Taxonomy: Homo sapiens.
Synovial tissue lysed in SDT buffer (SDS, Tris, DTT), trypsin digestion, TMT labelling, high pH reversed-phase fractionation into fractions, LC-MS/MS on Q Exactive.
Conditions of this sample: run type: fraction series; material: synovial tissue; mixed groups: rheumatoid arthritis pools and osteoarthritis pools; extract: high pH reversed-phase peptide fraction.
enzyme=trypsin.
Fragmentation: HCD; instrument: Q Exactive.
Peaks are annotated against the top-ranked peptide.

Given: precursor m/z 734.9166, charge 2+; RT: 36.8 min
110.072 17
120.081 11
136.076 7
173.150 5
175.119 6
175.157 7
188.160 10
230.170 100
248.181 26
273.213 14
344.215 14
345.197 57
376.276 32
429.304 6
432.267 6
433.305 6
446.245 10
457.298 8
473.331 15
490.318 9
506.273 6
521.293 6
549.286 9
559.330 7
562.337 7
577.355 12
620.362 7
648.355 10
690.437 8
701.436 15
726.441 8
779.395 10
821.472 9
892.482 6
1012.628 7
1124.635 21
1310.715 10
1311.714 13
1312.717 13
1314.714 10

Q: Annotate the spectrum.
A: 376.28 y1 | 490.32 y2 | 577.36 y3 | 690.44 y4 | 821.47 y5 | 1124.64 y8 | 345.20 b1 | 549.29 b3 | 648.36 b4 | 779.40 b5 | 892.48 b6 | 521.29 a3 | 620.36 a4 | 120.08 immonium F | 230.17 tag ion

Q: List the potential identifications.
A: (+229.16)-N(+0.98)GFVMLSNK(+229.16) (very high, 99%)

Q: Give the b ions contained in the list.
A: b1, b3, b4, b5 and b6.

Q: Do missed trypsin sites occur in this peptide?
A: No.

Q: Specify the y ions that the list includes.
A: y1, y2, y3, y4, y5 and y8.